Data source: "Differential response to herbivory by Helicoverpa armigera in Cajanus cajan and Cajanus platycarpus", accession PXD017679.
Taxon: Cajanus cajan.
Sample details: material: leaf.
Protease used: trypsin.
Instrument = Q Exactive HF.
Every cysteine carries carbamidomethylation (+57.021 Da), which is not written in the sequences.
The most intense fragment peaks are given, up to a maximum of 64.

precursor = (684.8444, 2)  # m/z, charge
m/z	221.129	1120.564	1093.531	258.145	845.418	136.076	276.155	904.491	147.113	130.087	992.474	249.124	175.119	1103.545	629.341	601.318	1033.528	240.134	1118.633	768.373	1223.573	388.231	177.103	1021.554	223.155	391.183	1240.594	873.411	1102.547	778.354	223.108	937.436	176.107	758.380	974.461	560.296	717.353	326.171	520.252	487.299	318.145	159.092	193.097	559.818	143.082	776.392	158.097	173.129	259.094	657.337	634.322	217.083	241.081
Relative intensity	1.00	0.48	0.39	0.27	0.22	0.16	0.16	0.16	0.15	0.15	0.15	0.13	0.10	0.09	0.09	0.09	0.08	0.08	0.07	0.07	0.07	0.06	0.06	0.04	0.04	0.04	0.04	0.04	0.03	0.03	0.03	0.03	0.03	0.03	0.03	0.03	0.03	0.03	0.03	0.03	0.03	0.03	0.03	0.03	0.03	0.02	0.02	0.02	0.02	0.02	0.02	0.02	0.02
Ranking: {"TFSEFRPLDEK": "99%"}
Theoretical neutral mass: 1367.6721 Da
Intensity explained: 66%
From protein: S-methyl-5-thioribose kinase (KK1_008044, A0A151U7P3)
Protein positions: 2-12
Taxon: Cajanus cajan
Observed mass: 1367.674 Da
Order not shown by the fragments: F5-R6, P7-L8
Explained peaks: 130.087 -> y(1)-NH3, 147.113 -> y(1), 217.083 -> internal SE, 221.129 -> a(2), 249.124 -> b(2), 258.145 -> y(2)-H2O, 276.155 -> y(2), 318.145 -> b(3)-H2O, 326.171 -> internal PLD, 391.183 -> y(3), 520.252 -> internal SEFR, 601.318 -> y(5), 634.322 -> y(10)++, 768.373 -> b(6), 904.491 -> y(7), 1033.528 -> y(8), 1093.531 -> b(9), 1102.547 -> y(9)-H2O, 1103.545 -> y(9)-NH3, 1120.564 -> y(9)
Likely also present: EDEERLDEVGYDDVGGVR, charge 3, m/z 684.64; its peaks: 175.119 -> y(1), 388.231 -> y(4), 487.299 -> y(5), 717.353 -> y(7), 937.436 -> y(9)